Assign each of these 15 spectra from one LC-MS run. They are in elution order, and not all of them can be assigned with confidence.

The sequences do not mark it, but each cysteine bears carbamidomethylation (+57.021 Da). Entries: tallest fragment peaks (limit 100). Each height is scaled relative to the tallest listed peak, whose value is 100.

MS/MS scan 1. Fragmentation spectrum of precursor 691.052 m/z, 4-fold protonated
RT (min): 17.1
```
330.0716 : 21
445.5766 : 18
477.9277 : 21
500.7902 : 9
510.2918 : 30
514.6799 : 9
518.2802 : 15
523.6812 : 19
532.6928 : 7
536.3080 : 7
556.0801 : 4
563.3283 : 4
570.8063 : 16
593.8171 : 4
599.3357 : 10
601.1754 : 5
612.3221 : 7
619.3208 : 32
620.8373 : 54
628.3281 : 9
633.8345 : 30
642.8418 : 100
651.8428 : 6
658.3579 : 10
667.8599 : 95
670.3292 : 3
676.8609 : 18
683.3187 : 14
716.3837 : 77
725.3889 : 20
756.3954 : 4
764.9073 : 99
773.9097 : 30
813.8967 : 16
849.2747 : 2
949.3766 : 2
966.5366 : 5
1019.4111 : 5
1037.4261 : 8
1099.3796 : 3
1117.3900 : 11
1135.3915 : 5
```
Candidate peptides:
#1 S[+79.9663]HSGTSPDNTAPPPPPPRPQPSHS[+79.9663]R (0.35)
#2 S[+79.9663]HSGTSPDNTAPPPPPPRPQPS[+79.9663]HSR (0.25)
#3 SHSGTS[+79.9663]PDNTAPPPPPPRPQPSHS[+79.9663]R (0.10)
#4 SHSGTS[+79.9663]PDNTAPPPPPPRPQPS[+79.9663]HSR (0.10)
Same sequence; the site is what is uncertain.
Fragment matches, taking the likeliest candidate: b10-H2O 2+ (523.6812) | b10 2+ (532.6928) | y10-H3PO4 2+ (570.8063) | y11-H3PO4 2+ (619.3208) | y12-H3PO4 2+ (667.8599) | y13-H3PO4 2+ (716.3837) | y14-H3PO4 2+ (764.9073) | y14 2+ (813.8967) | b8 (849.2747) | b11-H3PO4 (1037.4261) | b11-H2O (1117.3900) | b11 (1135.3915)

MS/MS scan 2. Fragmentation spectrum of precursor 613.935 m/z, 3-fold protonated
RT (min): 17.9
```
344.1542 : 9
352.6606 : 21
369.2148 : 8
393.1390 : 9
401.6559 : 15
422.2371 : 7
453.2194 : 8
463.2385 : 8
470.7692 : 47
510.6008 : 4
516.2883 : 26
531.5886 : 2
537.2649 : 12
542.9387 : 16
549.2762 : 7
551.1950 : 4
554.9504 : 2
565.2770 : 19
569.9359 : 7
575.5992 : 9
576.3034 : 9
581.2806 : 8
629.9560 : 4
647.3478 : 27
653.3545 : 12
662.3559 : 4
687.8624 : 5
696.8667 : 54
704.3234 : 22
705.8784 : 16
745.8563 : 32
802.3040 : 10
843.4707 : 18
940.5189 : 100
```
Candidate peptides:
#1 NHS[+79.9663]GS[+79.9663]RTPPVALNSSR (0.45)
#2 NHS[+79.9663]GSRT[+79.9663]PPVALNSSR (0.40)
Same sequence; the site is what is uncertain.
Fragment matches, taking the likeliest candidate: b7-H3PO4 2+ (401.6559) | y8 2+ (422.2371) | y9 2+ (470.7692) | y5 (576.3034) | precursor-H3PO4 3+ (581.2806) | y6 (647.3478) | y13-H3PO4 2+ (662.3559) | y14-H3PO4 2+ (745.8563) | b7-H3PO4 (802.3040) | y8 (843.4707) | y9 (940.5189)

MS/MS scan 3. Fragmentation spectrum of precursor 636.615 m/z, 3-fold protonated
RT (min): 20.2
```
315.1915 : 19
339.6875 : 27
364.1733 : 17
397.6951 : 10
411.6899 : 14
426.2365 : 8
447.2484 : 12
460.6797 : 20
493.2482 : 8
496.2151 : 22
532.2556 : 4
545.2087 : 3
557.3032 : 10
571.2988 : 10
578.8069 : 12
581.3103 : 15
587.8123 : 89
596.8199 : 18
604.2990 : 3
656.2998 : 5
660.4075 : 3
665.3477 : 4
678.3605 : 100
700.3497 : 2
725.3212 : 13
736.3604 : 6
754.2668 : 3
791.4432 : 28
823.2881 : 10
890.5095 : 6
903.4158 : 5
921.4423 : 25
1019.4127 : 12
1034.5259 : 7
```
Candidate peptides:
#1 ANS[+79.9663]KSEGS[+79.9663]PVLPHEPAK (0.90)
#2 ANSKS[+79.9663]EGS[+79.9663]PVLPHEPAK (0.10)
Same sequence; the site is what is uncertain.
Modified residues: phosphorylation on S3 and phosphorylation on S8; Formula: C75H124N22O32P2; Intensity explained: 46%
Fragment matches, taking the likeliest candidate: y6 2+ (339.6875) | y4-H2O (426.2365) | b9-H3PO4 2+ (460.6797) | int PHEPA (532.2556) | y11-H3PO4 2+ (557.3032) | y5 (581.3103) | b7-H3PO4 (656.2998) | y13-H3PO4 2+ (665.3477) | y6 (678.3605) | b7 (754.2668) | y7 (791.4432) | b8-H3PO4 (823.2881) | y8 (890.5095) | b10-H3PO4 (1019.4127)

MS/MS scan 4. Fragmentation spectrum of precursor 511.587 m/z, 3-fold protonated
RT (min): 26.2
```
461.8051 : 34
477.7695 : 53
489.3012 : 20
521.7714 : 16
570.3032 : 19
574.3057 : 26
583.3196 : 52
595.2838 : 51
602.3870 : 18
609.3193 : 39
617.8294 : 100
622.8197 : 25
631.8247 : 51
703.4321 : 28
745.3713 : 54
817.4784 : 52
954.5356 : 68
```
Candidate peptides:
#1 SLS[+79.9663]PNHNTLQTLK (0.98)
Modified residues: phosphorylation on S3; Formula: C62H106N19O24P; Intensity explained: 55%
Fragment matches: y8 2+ (477.7695) | y4 (489.3012) | y10 2+ (583.3196) | y5 (602.3870) | y11-H3PO4 2+ (617.8294) | y6 (703.4321) | y7 (817.4784) | y8 (954.5356)

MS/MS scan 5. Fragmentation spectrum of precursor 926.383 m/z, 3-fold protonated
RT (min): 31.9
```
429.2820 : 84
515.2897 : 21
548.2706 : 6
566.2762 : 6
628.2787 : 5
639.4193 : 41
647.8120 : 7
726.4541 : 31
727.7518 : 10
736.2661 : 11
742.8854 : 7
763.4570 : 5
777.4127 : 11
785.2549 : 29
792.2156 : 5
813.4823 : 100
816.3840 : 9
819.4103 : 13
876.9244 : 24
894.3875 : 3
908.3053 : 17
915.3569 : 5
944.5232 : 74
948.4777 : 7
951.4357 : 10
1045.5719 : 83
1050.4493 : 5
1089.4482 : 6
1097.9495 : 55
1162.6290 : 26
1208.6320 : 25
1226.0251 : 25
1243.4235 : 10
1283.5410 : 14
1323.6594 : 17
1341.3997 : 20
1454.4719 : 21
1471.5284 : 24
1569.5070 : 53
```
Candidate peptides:
#1 LDSSEMDHS[+79.9663]ENEDYTMSSPLPGKK (0.80)
#2 LDSS[+79.9663]EMDHSENEDYTMSSPLPGKK (0.10)
#3 LDS[+79.9663]SEMDHSENEDYTMSSPLPGKK (0.05)
Same sequence; the site is what is uncertain.
Fragment matches, taking the likeliest candidate: y4 (429.2820) | y6 (639.4193) | y7 (726.4541) | b13-H3PO4 2+ (736.2661) | b13 2+ (785.2549) | y8 (813.4823) | b15-H2O 2+ (908.3053) | b8 (915.3569) | y9 (944.5232) | y17-H3PO4 2+ (951.4357) | y10 (1045.5719) | y11 (1208.6320) | y22-H3PO4 2+ (1226.0251) | y23-H3PO4 2+ (1283.5410) | y12 (1323.6594) | b12 (1454.4719) | b13-H3PO4 (1471.5284) | b13 (1569.5070)

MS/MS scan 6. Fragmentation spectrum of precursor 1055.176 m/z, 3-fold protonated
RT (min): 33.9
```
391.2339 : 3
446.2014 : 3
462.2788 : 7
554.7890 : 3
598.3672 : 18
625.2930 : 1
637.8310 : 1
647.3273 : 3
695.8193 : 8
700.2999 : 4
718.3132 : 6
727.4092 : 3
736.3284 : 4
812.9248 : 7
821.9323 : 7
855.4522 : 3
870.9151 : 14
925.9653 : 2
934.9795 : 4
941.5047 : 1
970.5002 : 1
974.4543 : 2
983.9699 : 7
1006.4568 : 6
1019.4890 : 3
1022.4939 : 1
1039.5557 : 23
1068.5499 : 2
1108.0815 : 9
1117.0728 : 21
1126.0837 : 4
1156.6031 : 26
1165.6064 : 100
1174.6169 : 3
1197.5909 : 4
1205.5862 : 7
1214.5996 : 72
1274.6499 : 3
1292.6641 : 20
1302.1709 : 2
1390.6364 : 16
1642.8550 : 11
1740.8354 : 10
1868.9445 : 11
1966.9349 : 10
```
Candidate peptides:
#1 YGGSVGSQPPPVAPEPGPVPSS[+79.9663]PSQEPPTKR (0.85)
Modified residues: phosphorylation on S22; Formula: C136H212N37O48P; Intensity explained: 82%
Fragment matches: int PPPV (391.2339) | b5-H2O (446.2014) | y10-H3PO4 2+ (554.7890) | y5 (598.3672) | y12 2+ (695.8193) | b8-H2O (718.3132) | y6 (727.4092) | b8 (736.3284) | y16-H3PO4 2+ (821.9323) | y16 2+ (870.9151) | y18-H3PO4 2+ (934.9795) | y19-H3PO4 2+ (970.5002) | y18 2+ (983.9699) | y19 2+ (1019.4890) | y9 (1039.5557) | y21-H3PO4 2+ (1068.5499) | y22-H3PO4 2+ (1117.0728) | y23-H3PO4 2+ (1165.6064) | b13 (1197.5909) | y23-H2O 2+ (1205.5862) | y23 2+ (1214.5996) | y12-H3PO4 (1292.6641) | y12 (1390.6364) | y16-H3PO4 (1642.8550) | y16 (1740.8354) | y18-H3PO4 (1868.9445) | y18 (1966.9349)

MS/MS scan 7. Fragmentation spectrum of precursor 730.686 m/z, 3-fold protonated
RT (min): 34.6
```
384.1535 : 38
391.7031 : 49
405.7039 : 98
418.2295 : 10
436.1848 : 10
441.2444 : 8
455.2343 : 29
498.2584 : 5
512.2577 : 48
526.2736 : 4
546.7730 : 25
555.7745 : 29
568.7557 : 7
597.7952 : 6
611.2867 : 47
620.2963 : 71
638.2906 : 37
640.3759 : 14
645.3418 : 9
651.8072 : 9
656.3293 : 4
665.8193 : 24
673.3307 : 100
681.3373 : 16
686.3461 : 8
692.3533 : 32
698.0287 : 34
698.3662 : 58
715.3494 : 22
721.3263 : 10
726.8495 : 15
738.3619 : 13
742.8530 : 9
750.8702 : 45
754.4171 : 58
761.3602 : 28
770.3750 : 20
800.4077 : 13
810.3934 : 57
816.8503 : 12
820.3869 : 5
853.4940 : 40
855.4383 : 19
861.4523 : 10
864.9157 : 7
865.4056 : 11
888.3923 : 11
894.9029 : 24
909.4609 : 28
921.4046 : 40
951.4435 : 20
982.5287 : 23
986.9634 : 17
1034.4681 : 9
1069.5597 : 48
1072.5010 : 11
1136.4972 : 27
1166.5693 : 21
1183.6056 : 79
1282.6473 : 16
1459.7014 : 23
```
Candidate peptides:
#1 RPGQSFHVNSEVNSVLS[+79.9663]PR (0.85)
#2 RPGQSFHVNSEVNS[+79.9663]VLSPR (0.15)
Same sequence; the site is what is uncertain.
Modified residues: phosphorylation on S17; Formula: C90H145N30O32P; Intensity explained: 62%
Fragment matches, taking the likeliest candidate: b7 2+ (405.7039) | b8 2+ (455.2343) | b9 2+ (512.2577) | b5 (526.2736) | b10-H2O 2+ (546.7730) | b10 2+ (555.7745) | b11-H2O 2+ (611.2867) | b11 2+ (620.2963) | y6-H3PO4 (640.3759) | a6 (645.3418) | b6 (673.3307) | precursor-H3PO4 3+ (698.0287) | precursor-H3PO4 3+ isotope (698.3662) | y6-NH3 (721.3263) | b13 2+ (726.8495) | y6 (738.3619) | y7-H3PO4 (754.4171) | b14-H2O 2+ (761.3602) | b14 2+ (770.3750) | b7 (810.3934) | y8-H3PO4 (853.4940) | b8 (909.4609) | b17-NH3 2+ (951.4435) | y9-H3PO4 (982.5287) | y10-H3PO4 (1069.5597) | y11-H3PO4 (1183.6056)

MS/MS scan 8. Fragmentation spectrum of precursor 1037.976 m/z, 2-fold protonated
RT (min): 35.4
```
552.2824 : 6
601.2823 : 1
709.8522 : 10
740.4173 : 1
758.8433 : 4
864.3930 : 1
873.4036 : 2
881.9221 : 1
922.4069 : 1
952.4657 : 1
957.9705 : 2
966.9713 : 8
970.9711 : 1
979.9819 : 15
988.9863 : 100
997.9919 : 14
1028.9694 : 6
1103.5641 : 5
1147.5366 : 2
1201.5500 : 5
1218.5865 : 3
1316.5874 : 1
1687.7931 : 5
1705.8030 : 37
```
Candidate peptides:
#1 TLQTDSIDSFETQRT[+79.9663]PR (0.65)
#2 TLQTDSIDSFET[+79.9663]QRTPR (0.15)
#3 TLQTDSIDS[+79.9663]FETQRTPR (0.10)
Same sequence; the site is what is uncertain.
Fragment matches, taking the likeliest candidate: y9-H3PO4 2+ (552.2824) | y9 2+ (601.2823) | y12-H3PO4 2+ (709.8522) | y6-H3PO4 (740.4173) | y12 2+ (758.8433) | y15-H3PO4 2+ (881.9221) | y15-NH3 2+ (922.4069) | precursor-H3PO4 2+ (988.9863) | precursor-H2O 2+ (1028.9694) | y9-H3PO4 (1103.5641) | y9 (1201.5500) | y10-H3PO4 (1218.5865) | y10 (1316.5874) | b15-H3PO4 (1705.8030)

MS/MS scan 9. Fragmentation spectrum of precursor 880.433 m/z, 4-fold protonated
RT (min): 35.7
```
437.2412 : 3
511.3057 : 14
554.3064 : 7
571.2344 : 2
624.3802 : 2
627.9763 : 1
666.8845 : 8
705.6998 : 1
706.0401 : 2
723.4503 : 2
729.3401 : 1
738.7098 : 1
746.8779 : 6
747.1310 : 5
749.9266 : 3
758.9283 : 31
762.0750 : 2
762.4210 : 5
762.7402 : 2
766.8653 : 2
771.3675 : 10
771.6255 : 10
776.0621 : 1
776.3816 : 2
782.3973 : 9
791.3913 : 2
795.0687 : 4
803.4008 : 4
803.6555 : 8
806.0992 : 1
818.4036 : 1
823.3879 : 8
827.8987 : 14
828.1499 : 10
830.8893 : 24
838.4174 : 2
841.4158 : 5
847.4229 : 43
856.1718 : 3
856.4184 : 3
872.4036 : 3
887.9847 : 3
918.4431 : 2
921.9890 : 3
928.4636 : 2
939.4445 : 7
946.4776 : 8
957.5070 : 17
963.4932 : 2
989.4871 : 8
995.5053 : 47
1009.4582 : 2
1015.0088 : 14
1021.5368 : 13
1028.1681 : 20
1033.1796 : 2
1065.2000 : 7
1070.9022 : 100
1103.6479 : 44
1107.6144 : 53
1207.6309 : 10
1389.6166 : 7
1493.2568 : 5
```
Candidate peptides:
#1 PLPEPSEQEGESVKAS[+79.9663]QEPSPKPGTEVIPAAPR (0.70)
#2 PLPEPSEQEGESVKASQEPS[+79.9663]PKPGTEVIPAAPR (0.20)
Same sequence; the site is what is uncertain.
Fragment matches, taking the likeliest candidate: b4 (437.2412) | y5 (511.3057) | y11 2+ (554.3064) | int PSEQE (571.2344) | y6 (624.3802) | y13 2+ (666.8845) | y7 (723.4503) | y15-H2O 2+ (749.9266) | y15 2+ (758.9283) | y22 3+ (776.0621) | y31 4+ (827.8987) | y31 4+ isotope (828.1499) | y32 4+ (856.1718) | y32 4+ isotope (856.4184) | y18-H3PO4 2+ (921.9890) | y19-H3PO4 2+ (957.5070) | y20-H3PO4 2+ (1021.5368) | y29 3+ (1028.1681) | y11 (1107.6144) | y24-H3PO4 2+ (1207.6309) | b26-H2O 2+ (1389.6166)

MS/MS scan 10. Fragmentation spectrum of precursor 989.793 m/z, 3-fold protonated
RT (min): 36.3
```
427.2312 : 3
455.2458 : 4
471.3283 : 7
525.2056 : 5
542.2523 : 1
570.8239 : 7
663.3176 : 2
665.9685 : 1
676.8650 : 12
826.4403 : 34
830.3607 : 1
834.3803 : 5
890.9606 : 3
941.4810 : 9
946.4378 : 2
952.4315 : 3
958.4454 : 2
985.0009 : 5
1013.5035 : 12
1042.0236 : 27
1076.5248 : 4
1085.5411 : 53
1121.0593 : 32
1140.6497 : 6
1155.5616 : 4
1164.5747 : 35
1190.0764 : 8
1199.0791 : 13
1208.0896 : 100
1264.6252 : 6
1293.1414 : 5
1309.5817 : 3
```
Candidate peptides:
#1 TNS[+79.9663]GISSASGGSTEPTTPDSERPAQALLR (0.50)
#2 T[+79.9663]NSGISSASGGSTEPTTPDSERPAQALLR (0.50)
Same sequence; the site is what is uncertain.
Fragment matches, taking the likeliest candidate: b6-H3PO4 (542.2523) | y10 2+ (570.8239) | y12 2+ (676.8650) | y15 2+ (826.4403) | y16 2+ (890.9606) | y17 2+ (941.4810) | y18 2+ (985.0009) | y19 2+ (1013.5035) | y20 2+ (1042.0236) | y21-H2O 2+ (1076.5248) | y21 2+ (1085.5411) | y22 2+ (1121.0593) | y10 (1140.6497) | y23-H2O 2+ (1155.5616) | y23 2+ (1164.5747) | y24-H2O 2+ (1199.0791) | y24 2+ (1208.0896) | y25 2+ (1264.6252) | y26 2+ (1293.1414)

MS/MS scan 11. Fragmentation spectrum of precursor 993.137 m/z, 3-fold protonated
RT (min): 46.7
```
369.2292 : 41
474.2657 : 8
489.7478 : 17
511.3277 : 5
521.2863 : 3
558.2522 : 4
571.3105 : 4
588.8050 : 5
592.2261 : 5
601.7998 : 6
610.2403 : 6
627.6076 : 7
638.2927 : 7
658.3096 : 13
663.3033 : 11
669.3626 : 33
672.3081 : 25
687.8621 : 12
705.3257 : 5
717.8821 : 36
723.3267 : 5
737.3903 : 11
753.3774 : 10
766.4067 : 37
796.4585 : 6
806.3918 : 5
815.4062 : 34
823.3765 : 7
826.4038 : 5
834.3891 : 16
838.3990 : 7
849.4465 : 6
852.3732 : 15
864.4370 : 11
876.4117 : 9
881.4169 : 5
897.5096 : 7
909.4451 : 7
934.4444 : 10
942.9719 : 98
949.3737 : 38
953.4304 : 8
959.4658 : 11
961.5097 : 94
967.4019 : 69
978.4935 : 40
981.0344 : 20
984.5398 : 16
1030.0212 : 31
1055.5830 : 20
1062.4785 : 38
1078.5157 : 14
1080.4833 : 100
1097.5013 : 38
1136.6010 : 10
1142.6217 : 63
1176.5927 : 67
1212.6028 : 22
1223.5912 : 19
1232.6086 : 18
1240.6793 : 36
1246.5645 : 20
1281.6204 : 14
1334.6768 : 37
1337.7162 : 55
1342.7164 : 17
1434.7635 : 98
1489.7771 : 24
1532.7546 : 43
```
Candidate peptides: not identified

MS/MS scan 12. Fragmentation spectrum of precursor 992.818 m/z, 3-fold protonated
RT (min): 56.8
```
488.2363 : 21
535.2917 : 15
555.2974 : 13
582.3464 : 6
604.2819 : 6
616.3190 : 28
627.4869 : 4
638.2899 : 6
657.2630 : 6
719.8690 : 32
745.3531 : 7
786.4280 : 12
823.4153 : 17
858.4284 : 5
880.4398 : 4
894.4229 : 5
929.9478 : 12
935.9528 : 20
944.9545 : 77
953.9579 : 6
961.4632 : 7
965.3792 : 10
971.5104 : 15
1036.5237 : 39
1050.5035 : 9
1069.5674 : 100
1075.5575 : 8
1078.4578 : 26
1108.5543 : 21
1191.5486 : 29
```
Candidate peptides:
#1 FHDTSS[+79.9663]PLLISGTSAAELPWAVKPEDK (0.65)
#2 FHDTS[+79.9663]SPLLISGTSAAELPWAVKPEDK (0.15)
#3 FHDT[+79.9663]SSPLLISGTSAAELPWAVKPEDK (0.05)
Same sequence; the site is what is uncertain.
Fragment matches, taking the likeliest candidate: y4 (488.2363) | y9 2+ (535.2917) | y5 (616.3190) | b6-H3PO4 (657.2630) | y7 (786.4280) | b8 (965.3792) | y9 (1069.5674) | b9 (1078.4578) | b10 (1191.5486)

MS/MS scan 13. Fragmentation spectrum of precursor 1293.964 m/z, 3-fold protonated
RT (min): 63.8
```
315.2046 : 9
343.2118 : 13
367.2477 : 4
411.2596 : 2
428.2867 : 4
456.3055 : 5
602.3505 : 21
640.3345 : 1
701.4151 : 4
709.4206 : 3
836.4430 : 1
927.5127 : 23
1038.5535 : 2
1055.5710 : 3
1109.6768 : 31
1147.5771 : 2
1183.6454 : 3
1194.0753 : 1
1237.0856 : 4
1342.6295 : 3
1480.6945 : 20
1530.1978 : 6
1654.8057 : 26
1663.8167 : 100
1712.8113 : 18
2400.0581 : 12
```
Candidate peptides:
#1 ASAILPGVLGSETLS[+79.9663]NEVFQESEEEKQPEVPSSLAK (0.45)
#2 ASAILPGVLGSETLSNEVFQES[+79.9663]EEEKQPEVPSSLAK (0.40)
Same sequence; the site is what is uncertain.
Fragment matches, taking the likeliest candidate: y6 (602.3505) | y7 (701.4151) | b8 (709.4206) | y9 (927.5127) | y10-NH3 (1038.5535) | y10 (1055.5710) | y11 (1183.6454) | y21-NH3 2+ (1194.0753) | y22-H3PO4 2+ (1237.0856) | y23 2+ (1342.6295) | y27-H3PO4 2+ (1480.6945) | y31-H3PO4 2+ (1663.8167) | y31 2+ (1712.8113)

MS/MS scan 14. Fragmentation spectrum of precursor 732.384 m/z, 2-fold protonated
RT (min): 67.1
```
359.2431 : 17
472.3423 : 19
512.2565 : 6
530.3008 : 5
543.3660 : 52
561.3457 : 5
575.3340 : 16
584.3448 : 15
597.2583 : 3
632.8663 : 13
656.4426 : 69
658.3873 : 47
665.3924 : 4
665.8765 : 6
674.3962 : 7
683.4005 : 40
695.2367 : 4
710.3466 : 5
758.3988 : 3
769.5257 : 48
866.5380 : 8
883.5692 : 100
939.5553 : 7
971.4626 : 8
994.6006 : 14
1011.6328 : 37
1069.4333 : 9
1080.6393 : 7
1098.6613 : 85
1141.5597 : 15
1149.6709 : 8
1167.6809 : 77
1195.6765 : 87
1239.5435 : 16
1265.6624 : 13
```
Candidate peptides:
#1 TPS[+79.9663]SQNLLALLAR (0.80)
#2 TPSS[+79.9663]QNLLALLAR (0.20)
Same sequence; the site is what is uncertain.
Fragment matches, taking the likeliest candidate: y3 (359.2431) | y5 (543.3660) | y11-H3PO4 2+ (584.3448) | b6-H3PO4 (597.2583) | y12-H3PO4 2+ (632.8663) | y6 (656.4426) | precursor-H3PO4 2+ (683.4005) | b6 (695.2367) | b7-H3PO4 (710.3466) | y7 (769.5257) | y8-NH3 (866.5380) | y8 (883.5692) | y9-NH3 (994.6006) | y9 (1011.6328) | y10-H2O (1080.6393) | y10 (1098.6613) | y11-H3PO4 (1167.6809) | y11 (1265.6624)

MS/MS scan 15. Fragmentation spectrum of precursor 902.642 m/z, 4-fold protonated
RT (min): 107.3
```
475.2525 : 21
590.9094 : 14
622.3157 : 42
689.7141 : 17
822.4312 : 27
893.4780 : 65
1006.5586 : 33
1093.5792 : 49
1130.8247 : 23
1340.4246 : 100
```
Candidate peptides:
#1 ALGGEDS[+79.9663]ENEEELGDEAMMALDQSLASLFAEQK (0.55)
Fragment matches: y4 (475.2525) | y5 (622.3157) | y7 (822.4312) | y8 (893.4780) | y9 (1006.5586) | y10 (1093.5792)

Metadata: The sample was obtained from Homo sapiens. Recorded for this sample: strain: P31/FUJ; material: acute myeloid leukaemia cell line cells; health: acute myeloid leukaemia; treatment: cytarabine; dose: 2 µM; time: 6 h; extract: phosphopeptide enrichment (TiO2). The protein sample was treated with trypsin for digestion. For these measurements the instrument was Q Exactive.